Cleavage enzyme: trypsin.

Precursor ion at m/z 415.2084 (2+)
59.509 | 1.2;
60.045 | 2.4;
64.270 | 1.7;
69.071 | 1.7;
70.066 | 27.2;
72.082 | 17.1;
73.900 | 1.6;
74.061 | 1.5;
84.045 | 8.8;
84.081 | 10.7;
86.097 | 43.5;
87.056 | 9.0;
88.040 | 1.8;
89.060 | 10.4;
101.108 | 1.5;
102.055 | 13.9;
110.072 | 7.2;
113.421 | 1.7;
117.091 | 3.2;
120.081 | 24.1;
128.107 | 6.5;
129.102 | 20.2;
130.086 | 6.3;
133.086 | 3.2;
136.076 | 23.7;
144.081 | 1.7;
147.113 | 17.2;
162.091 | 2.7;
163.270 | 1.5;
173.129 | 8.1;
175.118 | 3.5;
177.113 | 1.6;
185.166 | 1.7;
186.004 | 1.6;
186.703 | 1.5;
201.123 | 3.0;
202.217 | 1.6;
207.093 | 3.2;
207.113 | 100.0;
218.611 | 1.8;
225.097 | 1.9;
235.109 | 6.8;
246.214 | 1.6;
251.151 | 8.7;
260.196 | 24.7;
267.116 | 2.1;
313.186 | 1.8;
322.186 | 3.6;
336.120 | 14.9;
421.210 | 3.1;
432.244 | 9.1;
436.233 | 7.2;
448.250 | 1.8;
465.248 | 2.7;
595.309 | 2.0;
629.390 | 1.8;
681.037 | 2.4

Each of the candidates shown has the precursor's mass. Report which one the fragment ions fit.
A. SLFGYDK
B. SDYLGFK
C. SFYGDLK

C, i.e. SFYGDLK. In terms of matched b and y ions, the counts are 2 for A, 1 for B and 5 for C.

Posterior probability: 0.90
Ion assignments: 207.113 a2 | 86.097 imm L/I | 260.196 y2 | 120.081 imm F | 136.076 imm Y | 129.102 y1-H2O | 147.113 y1 | 336.120 internal YGD | 84.081 imm K-NH3 | 432.244 y4 | 235.109 b2 | 130.086 y1-NH3 | 60.045 a1 | 595.309 y5 | 88.040 imm D | 101.108 imm K